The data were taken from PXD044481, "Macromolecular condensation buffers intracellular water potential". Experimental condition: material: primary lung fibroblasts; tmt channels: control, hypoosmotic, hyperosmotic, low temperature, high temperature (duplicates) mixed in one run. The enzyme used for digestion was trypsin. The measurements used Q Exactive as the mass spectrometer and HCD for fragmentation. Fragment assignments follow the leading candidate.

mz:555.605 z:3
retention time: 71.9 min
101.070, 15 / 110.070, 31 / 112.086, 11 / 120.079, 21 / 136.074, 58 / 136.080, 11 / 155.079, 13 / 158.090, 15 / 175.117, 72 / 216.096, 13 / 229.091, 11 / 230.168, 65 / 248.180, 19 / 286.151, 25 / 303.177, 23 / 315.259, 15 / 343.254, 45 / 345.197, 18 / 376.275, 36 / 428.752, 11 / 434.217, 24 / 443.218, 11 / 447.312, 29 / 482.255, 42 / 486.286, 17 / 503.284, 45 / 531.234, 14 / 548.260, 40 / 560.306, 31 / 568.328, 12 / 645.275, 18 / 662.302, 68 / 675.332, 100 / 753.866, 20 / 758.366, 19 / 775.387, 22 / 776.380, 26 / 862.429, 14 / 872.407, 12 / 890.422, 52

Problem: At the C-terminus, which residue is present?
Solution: Arginine, symbol R.

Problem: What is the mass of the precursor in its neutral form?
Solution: 1663.793 Da. Working: subtract the proton mass 1.00728 from the m/z, then multiply by 3.

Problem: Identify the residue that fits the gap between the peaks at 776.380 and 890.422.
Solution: The gap is 114.042, which matches asparagine (N), residue mass 114.043.

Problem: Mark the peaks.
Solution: 101.070 is immonium Q | 112.086 is immonium R-NH3 | 158.090 is y1-NH3 | 175.117 is y1 | 216.096 is internal TN | 229.091 is internal NN | 230.168 is whole tag | 286.151 is y2-NH3 | 303.177 is y2 | 315.259 is a1 | 343.254 is b1 | 434.217 is y3 | 503.284 is b2 | 531.234 is y4-NH3 | 548.260 is y4 | 560.306 is b3 | 645.275 is y5-NH3 | 662.302 is y5 | 675.332 is b4 | 758.366 is b5-H2O | 775.387 is y6 | 776.380 is b5 | 862.429 is a6 | 872.407 is b6-H2O | 890.422 is b6

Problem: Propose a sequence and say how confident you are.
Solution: [TMT6plex]-LC[Carbamidomethyl]GDTNLNNMQR (confidence 99%)

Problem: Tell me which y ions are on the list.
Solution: y1, y2, y3, y4, y5 and y6.

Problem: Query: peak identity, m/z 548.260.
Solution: For m/z 548.260, the assignment is y4: the last 4 residues (NMQR), charge 1+.

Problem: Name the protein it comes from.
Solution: Importin-5 (Ipo5, Q8BKC5), residues 265 to 276.